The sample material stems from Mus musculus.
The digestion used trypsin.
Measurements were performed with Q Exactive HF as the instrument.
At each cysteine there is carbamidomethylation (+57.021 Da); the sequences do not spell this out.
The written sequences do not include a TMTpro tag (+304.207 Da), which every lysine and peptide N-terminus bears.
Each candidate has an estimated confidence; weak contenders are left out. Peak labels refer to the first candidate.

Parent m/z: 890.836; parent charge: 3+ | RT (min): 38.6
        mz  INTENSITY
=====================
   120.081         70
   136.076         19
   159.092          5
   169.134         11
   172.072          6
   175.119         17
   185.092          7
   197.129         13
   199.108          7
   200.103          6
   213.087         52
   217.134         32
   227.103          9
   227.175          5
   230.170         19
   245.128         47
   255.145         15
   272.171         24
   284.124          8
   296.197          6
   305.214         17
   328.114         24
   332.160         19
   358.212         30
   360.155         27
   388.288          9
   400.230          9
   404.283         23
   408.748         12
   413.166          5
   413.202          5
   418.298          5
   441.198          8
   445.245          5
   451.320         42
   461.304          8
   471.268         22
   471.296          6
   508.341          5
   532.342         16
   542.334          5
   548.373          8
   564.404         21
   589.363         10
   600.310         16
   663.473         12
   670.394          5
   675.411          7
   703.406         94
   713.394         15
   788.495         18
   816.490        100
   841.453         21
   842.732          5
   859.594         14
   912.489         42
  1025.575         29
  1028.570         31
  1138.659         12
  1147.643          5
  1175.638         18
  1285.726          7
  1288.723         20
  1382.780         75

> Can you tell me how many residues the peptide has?
22 residues long.

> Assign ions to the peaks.
120.081 = immonium F, 172.072 = int GN, 175.119 = y1, 185.092 = int PD-CO, 200.103 = int AQ, 213.087 = int PD, 217.134 = int PF-CO, 227.175 = int LL, 245.128 = int PF, 255.145 = y2-NH3, 272.171 = y2, 305.214 = intact tag, 358.212 = int FLP, 360.155 = int PDF, 400.230 = y3, 404.283 = b1, 461.304 = b2, 471.268 = y4, 471.296 = int LPFL, 532.342 = b3, 542.334 = int PFLLA, 589.363 = b4, 600.310 = y5, 670.394 = int PFLLAQ, 675.411 = a5, 703.406 = b5, 713.394 = y6, 788.495 = a6, 816.490 = b6, 841.453 = y7, 912.489 = y8, 1025.575 = y9, 1028.570 = b8, 1138.659 = y10, 1147.643 = a9, 1175.638 = b9, 1285.726 = y11, 1288.723 = b10, 1382.780 = y12

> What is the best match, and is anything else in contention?
* VGAGNLPDFLPFLLAQIEAQPR (near certain, 99%)

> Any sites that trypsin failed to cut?
No missed sites.

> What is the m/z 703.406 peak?
The peak at m/z 703.406 is assigned to b5, which represents the first 5 residues (VGAGN), charge 1+.

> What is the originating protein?
Cullin-associated NEDD8-dissociated protein 2 (Cand2, Q6ZQ73), residues 887 to 908.